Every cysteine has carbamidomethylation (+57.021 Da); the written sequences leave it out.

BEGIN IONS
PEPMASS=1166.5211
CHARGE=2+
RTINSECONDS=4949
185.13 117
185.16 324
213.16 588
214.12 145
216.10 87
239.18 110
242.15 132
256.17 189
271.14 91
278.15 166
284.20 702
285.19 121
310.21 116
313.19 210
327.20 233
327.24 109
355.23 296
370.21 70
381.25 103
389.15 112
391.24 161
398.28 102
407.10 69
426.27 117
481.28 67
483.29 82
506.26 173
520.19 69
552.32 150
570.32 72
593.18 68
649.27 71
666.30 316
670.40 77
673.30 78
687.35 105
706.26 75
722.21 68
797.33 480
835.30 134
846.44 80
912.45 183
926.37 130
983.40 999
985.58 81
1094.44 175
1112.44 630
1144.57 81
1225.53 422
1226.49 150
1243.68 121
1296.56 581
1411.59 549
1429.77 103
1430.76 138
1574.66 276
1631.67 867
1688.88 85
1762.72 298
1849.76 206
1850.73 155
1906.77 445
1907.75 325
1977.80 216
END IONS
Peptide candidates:
1. VLAAAGSMGYDALEGEMCDLMK - almost certain
Modified residues: only the fixed ones
Formula: C97H158N24O34S4
Calculated monoisotopic mass: 2331.0255 Da
Precursor mass error: +0.9 ppm
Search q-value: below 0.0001
Species: Dreissena polymorpha
Measured neutral mass: 2331.028 Da
Fragment annotation:
- y2+, 278.15
- y3+, 391.24
- y4+, 506.26
- y5+, 666.30
- y6+, 797.33
- y7+, 926.37
- y8+, 983.40
- y9+, 1112.44
- y10+, 1225.53
- y11+, 1296.56
- y12+, 1411.59
- y13+, 1574.66
- y14+, 1631.67
- y15+, 1762.72
- y16+, 1849.76
- y17+, 1906.77
- y18+, 1977.80
- b2+, 213.16
- b3+, 284.20
- b4+, 355.23
- b5+, 426.27
- b6+, 483.29
- b7+, 570.32
- y5-NH3+, 649.27
- y9-H2O+, 1094.44
- b7-H2O+, 552.32
- a2+, 185.16
- a4+, 327.24
- a5+, 398.28
- int LA, 185.13
- int AAA, 214.12
- int AGS, 216.10
- int LAA, 256.17
- int AAAG, 271.14
- int LAAA, 327.20
- int CDL, 389.15
- int MCD, 407.10
- int MCDL, 520.19

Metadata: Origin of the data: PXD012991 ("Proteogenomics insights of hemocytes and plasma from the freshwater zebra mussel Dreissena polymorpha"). The sample under study is from Dreissena polymorpha. Peptides were produced with trypsin as the protease. Spectrometer: Q Exactive.